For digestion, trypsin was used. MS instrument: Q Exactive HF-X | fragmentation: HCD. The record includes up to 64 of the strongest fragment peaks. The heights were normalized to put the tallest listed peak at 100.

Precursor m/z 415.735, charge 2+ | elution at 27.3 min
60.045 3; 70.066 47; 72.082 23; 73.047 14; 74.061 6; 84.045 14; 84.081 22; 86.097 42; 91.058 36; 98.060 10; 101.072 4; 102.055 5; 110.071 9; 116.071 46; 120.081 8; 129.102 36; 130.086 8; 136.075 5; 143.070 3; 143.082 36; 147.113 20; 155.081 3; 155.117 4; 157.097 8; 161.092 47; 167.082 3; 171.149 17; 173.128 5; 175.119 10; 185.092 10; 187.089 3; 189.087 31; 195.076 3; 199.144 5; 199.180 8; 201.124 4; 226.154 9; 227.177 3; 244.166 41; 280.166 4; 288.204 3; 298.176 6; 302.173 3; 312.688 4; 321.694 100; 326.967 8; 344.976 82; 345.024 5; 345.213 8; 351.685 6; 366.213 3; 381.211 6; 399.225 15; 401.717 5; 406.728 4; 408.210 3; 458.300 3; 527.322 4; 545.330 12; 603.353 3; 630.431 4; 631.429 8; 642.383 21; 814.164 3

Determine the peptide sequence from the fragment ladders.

The 2+ precursor ion, m/z 415.735, has neutral mass 829.455 Da.

y ladder, starting at 19.018 for water plus a proton, read from the C-terminus:
y1 147.113: +128.095 = K
y2 244.166: +97.053 = P
y3 345.213: +101.047 = T
y4 458.300: +113.087 = L/I
y5 545.330: +87.030 = S
y6 642.383: +97.053 = P
From the last y ion to the intact peptide (MH+): 188.08 = possibly G + M, or S + T (order not shown)

These singly charged ions give only part of the sequence: <gap 188.08>PSLTPK. L = Leu or Ile.

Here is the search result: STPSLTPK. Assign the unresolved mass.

Gap 188.08 -> ST (188.080)
The peptide's calculated mass is 829.455 Da.

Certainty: almost certain, 99%
Ions assigned:
ion	m/z
a1	60.045
immonium P	70.066
immonium T	74.061
immonium K-NH3	84.081
immonium L/I	86.097
y1-H2O	129.102
y1-NH3	130.086
y1	147.113
internal PS-CO	157.097
a2	161.092
internal PS-H2O	167.082
internal SL-CO	173.128
internal PS	185.092
b2	189.087
internal SL	201.124
y2-H2O	226.154
y2	244.166
internal PSL-H2O	280.166
internal PSL	298.176
internal SLT	302.173
y6-H2O++	312.688
y6++	321.694
y3	345.213
internal TPSL	399.225
prec-H2O++	406.728
y4	458.300
y5-H2O	527.322
y5	545.330
y6	642.383